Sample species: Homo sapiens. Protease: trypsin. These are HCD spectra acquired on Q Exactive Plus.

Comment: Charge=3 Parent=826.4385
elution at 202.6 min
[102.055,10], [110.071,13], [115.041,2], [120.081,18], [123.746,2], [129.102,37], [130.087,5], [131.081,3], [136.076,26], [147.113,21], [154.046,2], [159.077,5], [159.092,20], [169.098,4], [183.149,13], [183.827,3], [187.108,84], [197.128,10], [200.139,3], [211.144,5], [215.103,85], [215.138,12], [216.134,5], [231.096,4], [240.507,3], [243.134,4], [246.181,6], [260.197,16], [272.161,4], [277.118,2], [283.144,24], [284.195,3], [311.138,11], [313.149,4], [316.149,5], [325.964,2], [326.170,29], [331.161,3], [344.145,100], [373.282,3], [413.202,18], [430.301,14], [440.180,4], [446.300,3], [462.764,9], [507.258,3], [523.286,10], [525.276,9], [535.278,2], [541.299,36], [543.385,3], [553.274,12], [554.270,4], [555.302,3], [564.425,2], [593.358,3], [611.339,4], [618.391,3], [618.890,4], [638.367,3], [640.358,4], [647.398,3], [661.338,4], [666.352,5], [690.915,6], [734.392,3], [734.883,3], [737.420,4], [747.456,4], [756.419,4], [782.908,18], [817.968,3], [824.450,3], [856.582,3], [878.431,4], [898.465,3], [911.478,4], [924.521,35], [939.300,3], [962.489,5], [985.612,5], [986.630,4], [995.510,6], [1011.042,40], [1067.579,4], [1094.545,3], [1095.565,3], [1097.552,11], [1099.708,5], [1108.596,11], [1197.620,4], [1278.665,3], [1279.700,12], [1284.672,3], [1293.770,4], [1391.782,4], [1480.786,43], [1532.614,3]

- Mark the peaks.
  147.11: y1 +K
246.18: y2 +V
446.30: y4 +SI
593.36: y5 +F
756.42: y6 +Y
924.52: y8 +PA
462.76: y8²⁺
1197.62: y10 +SW
1284.67: y11 +S
1480.79: y13 +PV
1011.04: y18²⁺
1067.58: y19²⁺ +I
215.10: b2 +DV
344.15: b3 +E
129.10: y1-H2O
130.09: y1-NH3
215.14: y4-NH3²⁺
187.11: a2
316.15: a3
169.10: internal PA
183.15: internal IP-CO
197.13: internal PV
211.14: internal IP
216.13: internal SK
243.13: internal EI
283.14: internal YF-CO
311.14: internal YF
313.15: internal DSK-H2O
326.17: internal PLD
331.16: internal DSK
413.20: internal PLDS
541.30: internal PLDSK
102.06: Imm-E
120.08: Imm-F
136.08: Imm-Y
159.09: Imm-W

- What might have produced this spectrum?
  DVEIPLDSKPVSSWPAYFSIVK
Est. probability: 0.99
Another precursor seems to contribute: SALSGHLETVILGLLK [z=2] - b2 159.08, y2 260.20, b3 272.16, y3 373.28, y4 430.30, y5 543.39, b6 553.27, y8 856.58, b10 995.51, b11 1108.60, b14 1391.78